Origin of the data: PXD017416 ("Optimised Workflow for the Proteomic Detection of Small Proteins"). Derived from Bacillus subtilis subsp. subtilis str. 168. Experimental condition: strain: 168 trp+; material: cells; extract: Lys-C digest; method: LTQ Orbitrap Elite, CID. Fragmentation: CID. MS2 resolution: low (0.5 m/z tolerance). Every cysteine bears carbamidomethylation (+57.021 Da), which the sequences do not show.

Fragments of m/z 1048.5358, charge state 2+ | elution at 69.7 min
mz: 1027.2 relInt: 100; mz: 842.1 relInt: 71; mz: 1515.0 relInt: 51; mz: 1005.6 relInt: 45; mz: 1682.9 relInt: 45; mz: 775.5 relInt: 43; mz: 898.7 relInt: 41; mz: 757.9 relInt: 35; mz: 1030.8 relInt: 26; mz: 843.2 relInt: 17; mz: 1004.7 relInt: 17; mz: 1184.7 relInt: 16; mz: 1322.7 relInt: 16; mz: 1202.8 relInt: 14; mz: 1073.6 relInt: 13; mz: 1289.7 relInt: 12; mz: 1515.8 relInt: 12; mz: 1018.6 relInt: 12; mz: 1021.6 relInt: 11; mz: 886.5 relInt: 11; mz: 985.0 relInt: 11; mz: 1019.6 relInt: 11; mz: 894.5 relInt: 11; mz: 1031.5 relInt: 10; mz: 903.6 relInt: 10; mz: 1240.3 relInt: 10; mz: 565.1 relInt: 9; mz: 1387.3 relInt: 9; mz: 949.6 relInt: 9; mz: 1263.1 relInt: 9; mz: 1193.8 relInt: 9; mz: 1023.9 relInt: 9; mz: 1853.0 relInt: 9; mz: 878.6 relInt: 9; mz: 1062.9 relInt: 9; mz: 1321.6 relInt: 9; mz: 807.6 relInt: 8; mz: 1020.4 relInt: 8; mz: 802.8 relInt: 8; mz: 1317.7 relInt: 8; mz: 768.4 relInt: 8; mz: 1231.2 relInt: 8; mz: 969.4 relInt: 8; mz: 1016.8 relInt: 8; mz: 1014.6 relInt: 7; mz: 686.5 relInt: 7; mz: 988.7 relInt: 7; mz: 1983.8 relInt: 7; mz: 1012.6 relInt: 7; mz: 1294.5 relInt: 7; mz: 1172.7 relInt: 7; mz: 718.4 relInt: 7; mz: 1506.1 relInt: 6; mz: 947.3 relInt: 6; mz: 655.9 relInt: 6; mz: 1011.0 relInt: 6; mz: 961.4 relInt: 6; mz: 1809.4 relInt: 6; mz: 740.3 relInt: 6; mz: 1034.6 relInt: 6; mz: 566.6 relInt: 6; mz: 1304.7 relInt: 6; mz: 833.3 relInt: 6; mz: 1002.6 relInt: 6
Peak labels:
- y7, 775.5
- y8 +Q, 903.6
- y9 +V, 1002.6
- y10 +A, 1073.6
- y11 +E, 1202.8
- y12 +S, 1289.7
- y14 +PQ, 1515.0
- y14++, 757.9
- y16 +PA, 1682.9
- y16++, 842.1
- y17++ +L, 898.7
- b7, 807.6
- b8 +S, 894.5
- b11 +EAV, 1193.8
- b12 +Q, 1321.6
- b17, 1853.0
- y8-NH3, 886.5
- y11-H2O, 1184.7
- b9-H2O, 1005.6
- b12-NH3, 1304.7
- y14 M+1, 1515.8
ID: (carb)-KELPAPQSEAVQPEYAAPK, probability 0.55 / K(carb)ELPAPQSEAVQPEYAAPK, probability 0.20
The fragments leave the site open.
Neutral mass: 2095.057 Da